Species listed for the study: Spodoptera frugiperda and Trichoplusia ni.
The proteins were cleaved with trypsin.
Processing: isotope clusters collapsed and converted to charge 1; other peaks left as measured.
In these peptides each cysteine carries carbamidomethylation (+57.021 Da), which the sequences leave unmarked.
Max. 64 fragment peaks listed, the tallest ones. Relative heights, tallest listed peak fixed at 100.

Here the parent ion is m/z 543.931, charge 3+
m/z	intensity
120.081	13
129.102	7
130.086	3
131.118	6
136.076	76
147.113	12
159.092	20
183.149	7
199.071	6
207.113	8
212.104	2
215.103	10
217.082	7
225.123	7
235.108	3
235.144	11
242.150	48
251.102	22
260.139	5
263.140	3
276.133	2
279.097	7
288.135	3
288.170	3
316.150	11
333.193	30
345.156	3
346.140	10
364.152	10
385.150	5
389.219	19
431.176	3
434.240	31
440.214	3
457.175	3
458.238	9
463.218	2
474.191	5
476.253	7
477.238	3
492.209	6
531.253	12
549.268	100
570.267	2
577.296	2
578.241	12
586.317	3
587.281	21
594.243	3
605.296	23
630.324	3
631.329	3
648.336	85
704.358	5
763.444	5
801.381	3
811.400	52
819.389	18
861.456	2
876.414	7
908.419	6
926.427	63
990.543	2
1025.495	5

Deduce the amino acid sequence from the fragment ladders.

Given a precursor m/z of 543.931 and a charge of 3+, the neutral mass equals 1628.771 Da.

y ladder from the C-terminus, baseline water + proton = 19.018:
y1 147.113: +128.095 = K
y2 333.193: +186.080 = W
y3 434.240: +101.047 = T
y4 549.268: +115.028 = D
y5 648.336: +99.068 = V
y6 811.400: +163.064 = Y
y7 926.427: +115.027 = D
y8 1025.495: +99.068 = V
From the last y ion to the whole peptide (MH+): 604.28 = a stretch of undetermined residues

b ladder as read from the N-terminus, with a proton (1.007) as the base:
b2 242.150: +241.143 = possibly L/I + Q
b3 389.219: +147.069 = F
b4 476.253: +87.034 = S
b5 605.296: +129.043 = E
b6 704.358: +99.062 = V
b7 819.389: +115.031 = D

Result: [241.143 Da]FSEVDYVDTWK, incomplete where a mass is shown.

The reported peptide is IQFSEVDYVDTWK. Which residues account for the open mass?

241.143: IQ, 241.143 by calculation
Total: 1628.772 Da calculated, 1628.771 Da from the precursor.

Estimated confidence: confident, 99%
What each peak is: 549.27 = y4; 648.34 = y5; 136.08 = immonium Y; 926.43 = y7; 811.40 = y6; 242.15 = b2; 434.24 = y3; 333.19 = y2; 605.30 = b5; 251.10 = int DY-28; 587.28 = b5-18; 159.09 = immonium W; 389.22 = b3; 819.39 = b7; 120.08 = immonium F; 147.11 = y1; 531.25 = y4-18; 235.14 = int YV-28; 316.15 = int SEV; 346.14 = int FSE-18; 364.15 = int FSE; 215.10 = int VD; 458.24 = b4-18; 207.11 = int FS-28; 279.10 = int DY; 217.08 = int SE; 225.12 = b2-17; 476.25 = b4; 129.10 = y1-18; 199.07 = int SE-18; 492.21 = int QFSE; 908.42 = y7-18; 704.36 = b6; 1025.50 = y8; 260.14 = int TW-28; 630.32 = y5-18; 235.11 = int FS; 263.14 = int YV; 288.14 = int TW; 130.09 = y1-17; 431.18 = int SEVD; 801.38 = b7-18; 477.24 = int VDYV; 577.30 = a5; 276.13 = int QF; 463.22 = int FSEV